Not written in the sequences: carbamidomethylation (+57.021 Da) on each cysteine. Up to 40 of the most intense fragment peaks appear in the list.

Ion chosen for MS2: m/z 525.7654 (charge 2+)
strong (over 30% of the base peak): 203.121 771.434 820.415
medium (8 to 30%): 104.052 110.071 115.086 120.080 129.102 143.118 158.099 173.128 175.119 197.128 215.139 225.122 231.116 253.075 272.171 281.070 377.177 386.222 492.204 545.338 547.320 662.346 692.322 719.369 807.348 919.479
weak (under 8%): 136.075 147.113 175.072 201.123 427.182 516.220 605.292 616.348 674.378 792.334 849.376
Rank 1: MVTGDTLASR
Match probability: 0.99
Close rivals: none
PTMs: none; Chemical formula: C42H75N13O16S; Theoretical neutral mass: 1049.5175 Da; Precursor mass error: -1.2 ppm; Intensity explained: 51%; Neutral mass: 1049.516 Da
Interpreted peaks:
| m/z | ion |
|---|---|
| 175.119 | y1 |
| 547.320 | y5 |
| 662.346 | y6 |
| 719.369 | y7 |
| 820.415 | y8 |
| 919.479 | y9 |
| 231.116 | b2 |
| 203.121 | a2 |
| 173.128 | VT-CO internal |
| 197.128 | TL-H2O internal |
| 201.123 | VT internal |
| 215.139 | TL internal |
| 104.052 | imm. M |

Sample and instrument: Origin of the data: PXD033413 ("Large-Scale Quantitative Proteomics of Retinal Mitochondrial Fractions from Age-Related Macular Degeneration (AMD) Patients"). The sample was sourced from Homo sapiens. Experimental condition: material: retinal pigment epithelium, organelle-enriched fraction; clinical group: early AMD (Minnesota Grading System stage 2). Proteolysis was carried out with trypsin. Analysis was carried out on Orbitrap Fusion Lumos.